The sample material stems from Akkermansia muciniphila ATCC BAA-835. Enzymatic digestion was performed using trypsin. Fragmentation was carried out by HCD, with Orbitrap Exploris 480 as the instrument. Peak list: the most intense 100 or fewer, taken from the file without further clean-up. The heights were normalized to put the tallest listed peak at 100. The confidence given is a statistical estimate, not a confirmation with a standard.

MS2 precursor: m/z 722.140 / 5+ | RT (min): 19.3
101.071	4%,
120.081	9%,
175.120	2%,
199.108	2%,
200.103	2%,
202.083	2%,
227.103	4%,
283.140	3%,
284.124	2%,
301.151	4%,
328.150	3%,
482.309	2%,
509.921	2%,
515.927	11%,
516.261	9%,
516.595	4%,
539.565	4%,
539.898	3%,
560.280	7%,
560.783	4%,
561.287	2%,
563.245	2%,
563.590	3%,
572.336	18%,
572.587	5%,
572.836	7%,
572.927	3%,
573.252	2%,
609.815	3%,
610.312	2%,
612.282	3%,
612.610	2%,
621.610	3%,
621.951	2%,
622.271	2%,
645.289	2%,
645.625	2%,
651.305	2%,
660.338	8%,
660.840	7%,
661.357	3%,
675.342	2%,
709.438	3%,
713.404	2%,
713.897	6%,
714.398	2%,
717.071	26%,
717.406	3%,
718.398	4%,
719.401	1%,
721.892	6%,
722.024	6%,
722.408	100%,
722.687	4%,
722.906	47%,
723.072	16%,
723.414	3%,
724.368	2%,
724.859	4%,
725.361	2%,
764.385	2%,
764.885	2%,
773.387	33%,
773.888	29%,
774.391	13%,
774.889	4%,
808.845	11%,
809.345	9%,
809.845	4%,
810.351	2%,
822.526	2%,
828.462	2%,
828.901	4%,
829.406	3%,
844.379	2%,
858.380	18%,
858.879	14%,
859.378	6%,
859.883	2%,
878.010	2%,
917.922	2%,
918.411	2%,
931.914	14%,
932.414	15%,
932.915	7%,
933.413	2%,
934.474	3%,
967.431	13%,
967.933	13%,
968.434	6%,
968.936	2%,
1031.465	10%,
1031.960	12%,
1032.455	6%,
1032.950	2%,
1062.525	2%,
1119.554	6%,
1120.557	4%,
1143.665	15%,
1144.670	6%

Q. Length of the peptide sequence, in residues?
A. Number of residues: 33.

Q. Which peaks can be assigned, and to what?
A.
- y1, 175.120
- y6, 718.398
- y8, 934.474
- y10, 1062.525
- y11, 1119.554
- y11++, 560.280
- y12++, 609.815
- y13++, 660.338
- y14++, 724.859
- y15++, 773.387
- y15+++, 515.927
- b14++, 808.845
- b14+++, 539.565
- b15++, 858.380
- b15+++, 572.587
- b16++, 931.914
- b16+++, 621.610
- b17++, 967.431
- b17+++, 645.289
- b18++, 1031.465
- y15-H2O++, 764.385
- y16-NH3++, 828.901
- int(PE-CO), 199.108
- int(AQ), 200.103
- int(PE), 227.103
- int(EGP), 284.124
- int(PET), 328.150
- imm Q, 101.071
- imm F, 120.081
- y15+++ isotope, 516.261
- y15+++ 2nd isotope, 516.595
- b14+++ isotope, 539.898
- y11++ isotope, 560.783
- y11++ 2nd isotope, 561.287
- b15+++ isotope, 572.927
- y12++ isotope, 610.312
- b17+++ isotope, 645.625
- y13++ isotope, 660.840
- y6 isotope, 719.401
- y14++ isotope, 725.361
- y15-H2O++ isotope, 764.885
- y15++ isotope, 773.888
- y15++ 2nd isotope, 774.391
- y15++ 3rd isotope, 774.889
- b14++ isotope, 809.345
- b14++ 2nd isotope, 809.845
- b14++ 3rd isotope, 810.351
- y16-NH3++ isotope, 829.406
- b15++ isotope, 858.879
- b15++ 2nd isotope, 859.378
- b15++ 3rd isotope, 859.883
- b16++ isotope, 932.414
- b16++ 2nd isotope, 932.915
- b16++ 3rd isotope, 933.413
- b17++ isotope, 967.933
- b17++ 2nd isotope, 968.434
- b17++ 3rd isotope, 968.936
- b18++ isotope, 1031.960
- b18++ 2nd isotope, 1032.455
- b18++ 3rd isotope, 1032.950
- y11 isotope, 1120.557

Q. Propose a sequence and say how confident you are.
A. NAEQQERHEQHGGDVFAQPETVGGASEGPFNKR - 99%

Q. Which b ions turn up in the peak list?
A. b14, b15, b16, b17 and b18.

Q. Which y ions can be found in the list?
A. y1, y6, y8, y10, y11, y12, y13, y14 and y15.

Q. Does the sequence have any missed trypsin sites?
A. Yes: after R7 and K32 (2 in all).

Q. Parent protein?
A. Uncharacterized protein (Amuc_1129, B2UR70), residues 133 to 165.